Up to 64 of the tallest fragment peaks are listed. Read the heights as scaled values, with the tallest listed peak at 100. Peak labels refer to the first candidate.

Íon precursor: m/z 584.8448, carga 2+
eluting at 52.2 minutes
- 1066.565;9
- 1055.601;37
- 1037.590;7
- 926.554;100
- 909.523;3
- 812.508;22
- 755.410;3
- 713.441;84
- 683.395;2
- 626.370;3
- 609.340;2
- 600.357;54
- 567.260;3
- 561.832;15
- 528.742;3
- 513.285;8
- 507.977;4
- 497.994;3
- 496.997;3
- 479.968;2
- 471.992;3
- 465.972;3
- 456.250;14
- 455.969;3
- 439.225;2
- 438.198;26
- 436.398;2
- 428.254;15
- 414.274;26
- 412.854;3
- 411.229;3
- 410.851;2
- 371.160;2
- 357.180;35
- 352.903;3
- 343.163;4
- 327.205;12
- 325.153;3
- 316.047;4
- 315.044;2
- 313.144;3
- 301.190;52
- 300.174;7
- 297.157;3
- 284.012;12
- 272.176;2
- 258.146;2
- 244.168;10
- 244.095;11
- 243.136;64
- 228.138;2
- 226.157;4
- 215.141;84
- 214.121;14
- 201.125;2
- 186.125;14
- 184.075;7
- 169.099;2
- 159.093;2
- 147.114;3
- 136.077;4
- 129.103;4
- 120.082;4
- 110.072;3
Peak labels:
mz,ion
147.114,y1 +K
244.168,y2 +P
301.190,y3 +G
414.274,y4 +I
600.357,y5 +W
713.441,y6 +I
812.508,y7 +V
926.554,y8 +N
1055.601,y9 +E
243.136,b2 +IE
357.180,b3 +N
456.250,b4 +V
755.410,b6 +IW
129.103,y1-H2O
226.157,y2-H2O
909.523,y8-NH3
1037.590,y9-H2O
439.225,b4-NH3
215.141,a2
428.254,a4
186.125,NV-CO internal
214.121,NV internal
244.095,EN internal
272.176,IW-CO internal
300.174,IW internal
325.153,ENV-H2O internal
327.205,NVI internal
343.163,ENV internal
513.285,NVIW internal
159.093,imm. W
Peptide: IENVIWIGPK (0.99)
Mods: none | Error: +8.4 ppm | Explained intensity: 82% | Protein match: T-lymphocyte surface antigen Ly-9 (LY9, Q9HBG7) | Residues: 75-84 | Species: Homo sapiens | Neutral mass: 1167.675 Da

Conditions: The specimen is from Homo sapiens. Fragmentation = HCD.